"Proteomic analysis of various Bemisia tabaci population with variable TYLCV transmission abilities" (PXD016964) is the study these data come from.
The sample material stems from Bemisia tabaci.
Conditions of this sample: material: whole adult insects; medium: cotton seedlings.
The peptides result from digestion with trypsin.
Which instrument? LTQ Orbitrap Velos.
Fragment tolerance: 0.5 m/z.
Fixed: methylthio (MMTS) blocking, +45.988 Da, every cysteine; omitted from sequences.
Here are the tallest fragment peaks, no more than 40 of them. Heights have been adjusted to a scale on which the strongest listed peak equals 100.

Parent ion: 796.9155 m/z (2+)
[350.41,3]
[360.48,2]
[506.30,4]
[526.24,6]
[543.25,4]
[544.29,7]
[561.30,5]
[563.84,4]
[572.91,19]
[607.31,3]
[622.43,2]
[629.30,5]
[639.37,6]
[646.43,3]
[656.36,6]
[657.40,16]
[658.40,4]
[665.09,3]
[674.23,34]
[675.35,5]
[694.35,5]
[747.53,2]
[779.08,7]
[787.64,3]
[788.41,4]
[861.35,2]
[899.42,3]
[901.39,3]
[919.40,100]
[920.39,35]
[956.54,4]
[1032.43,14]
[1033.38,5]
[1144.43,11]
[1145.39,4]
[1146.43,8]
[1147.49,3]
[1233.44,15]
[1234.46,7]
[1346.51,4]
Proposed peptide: VFISNLPQSTTEEK
Match confidence: 99%
Explained intensity: 77%; Residues whose order the peaks leave open: P7-Q8, T11-K14
Assignments:
  919.40 y8
  920.39 y8+i
  674.23 b6
  657.40 b6-NH3
  1233.44 y11
  1032.43 y9
  1146.43 y10
  1234.46 y11+i
  544.29 b5-NH3
  656.36 b6-H2O
  694.35 y6
  561.30 b5
  1033.38 y9+i
  675.35 b6+i
  658.40 b6-NH3+i
  1346.51 y12
  506.30 y4
  543.25 b5-H2O
  1147.49 y10+i
  646.43 a6
  899.42 b8
  607.31 y5
  901.39 y8-H2O
  747.53 y13²⁺